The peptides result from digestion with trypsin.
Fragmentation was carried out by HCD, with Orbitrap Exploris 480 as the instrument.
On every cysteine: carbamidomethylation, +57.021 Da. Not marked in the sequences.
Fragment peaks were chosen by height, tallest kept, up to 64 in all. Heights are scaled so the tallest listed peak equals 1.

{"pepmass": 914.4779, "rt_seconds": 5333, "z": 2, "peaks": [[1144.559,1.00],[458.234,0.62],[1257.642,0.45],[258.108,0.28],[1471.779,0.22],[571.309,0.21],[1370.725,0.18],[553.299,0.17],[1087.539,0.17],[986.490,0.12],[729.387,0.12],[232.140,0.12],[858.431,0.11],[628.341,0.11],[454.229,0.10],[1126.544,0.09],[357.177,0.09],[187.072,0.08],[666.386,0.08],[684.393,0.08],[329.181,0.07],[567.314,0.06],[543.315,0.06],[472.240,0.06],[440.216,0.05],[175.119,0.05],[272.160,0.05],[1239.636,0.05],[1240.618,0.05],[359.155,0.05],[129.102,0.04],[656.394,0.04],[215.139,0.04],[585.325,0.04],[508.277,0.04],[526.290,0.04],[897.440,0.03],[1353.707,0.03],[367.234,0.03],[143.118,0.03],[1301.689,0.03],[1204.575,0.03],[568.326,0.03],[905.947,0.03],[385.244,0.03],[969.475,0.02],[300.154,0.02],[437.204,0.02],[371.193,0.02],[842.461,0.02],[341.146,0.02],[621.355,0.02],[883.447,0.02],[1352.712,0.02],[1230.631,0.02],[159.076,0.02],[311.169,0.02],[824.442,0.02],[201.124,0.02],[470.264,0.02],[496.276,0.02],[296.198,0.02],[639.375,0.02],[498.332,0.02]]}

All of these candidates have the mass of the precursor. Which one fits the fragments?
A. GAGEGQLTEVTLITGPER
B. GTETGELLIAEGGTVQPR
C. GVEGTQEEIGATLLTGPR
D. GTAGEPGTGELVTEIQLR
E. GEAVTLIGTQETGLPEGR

Final answer: E, GEAVTLIGTQETGLPEGR.

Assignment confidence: 99%
Ions assigned: 175.12 -> y1 +R, 232.14 -> y2 +G, 458.23 -> y4 +PE, 628.34 -> y6 +GL, 729.39 -> y7 +T, 858.43 -> y8 +E, 986.49 -> y9 +Q, 1087.54 -> y10 +T, 1144.56 -> y11 +G, 1471.78 -> y14 +TLI, 187.07 -> b2 +GE, 258.11 -> b3 +A, 357.18 -> b4 +V, 571.31 -> b6 +TL, 684.39 -> b7 +I, 842.46 -> b9 +GT, 1257.64 -> b13, 1370.73 -> b14 +L, 1126.54 -> y11-H2O, 440.22 -> b5-H2O, 553.30 -> b6-H2O, 666.39 -> b7-H2O, 1352.71 -> b14-H2O, 159.08 -> a2, 329.18 -> a4, 543.32 -> a6, 656.39 -> a7, 201.12 -> int. VT, 215.14 -> int. TL, 272.16 -> int. AVT, 300.15 -> int. EAV, 341.15 -> int. TQE-H2O, 359.16 -> int. TQE, 385.24 -> int. AVTL, 1353.71 -> b14-H2O M+1